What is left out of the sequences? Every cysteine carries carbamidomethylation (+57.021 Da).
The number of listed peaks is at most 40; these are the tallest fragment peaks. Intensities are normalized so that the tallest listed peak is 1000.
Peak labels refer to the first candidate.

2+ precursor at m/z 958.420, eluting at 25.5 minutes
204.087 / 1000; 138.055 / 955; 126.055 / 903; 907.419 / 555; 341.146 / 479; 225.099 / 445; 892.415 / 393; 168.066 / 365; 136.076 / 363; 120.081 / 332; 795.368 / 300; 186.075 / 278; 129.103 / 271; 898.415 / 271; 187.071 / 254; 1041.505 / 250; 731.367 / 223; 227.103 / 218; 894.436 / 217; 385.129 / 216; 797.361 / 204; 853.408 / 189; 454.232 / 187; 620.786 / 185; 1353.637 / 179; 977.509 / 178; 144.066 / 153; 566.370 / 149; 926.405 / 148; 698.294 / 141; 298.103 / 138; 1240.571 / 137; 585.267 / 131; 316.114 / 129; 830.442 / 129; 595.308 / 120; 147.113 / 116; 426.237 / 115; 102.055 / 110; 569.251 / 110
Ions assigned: 147.113 y1 +K, 795.368 y7, 894.436 y8 +V, 1041.505 y9 +F, 187.071 b2 +GE, 316.114 b3 +E, 129.103 y1-H2O, 731.367 y7-CH4SO, 830.442 y8-CH4SO, 977.509 y9-CH4SO, 298.103 b3-H2O, 102.055 immonium E, 120.081 immonium F
Peptide call: GEEGEMELFVSTQNAM[+15.9949]K, probability 90%
Mods: oxidation on M16
Monoisotopic mass: 1914.8339 Da
Backbone bonds with an ion: 6 of 16

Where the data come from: Digestion of the proteins employed trypsin. Instrument of acquisition: Orbitrap Exploris 480.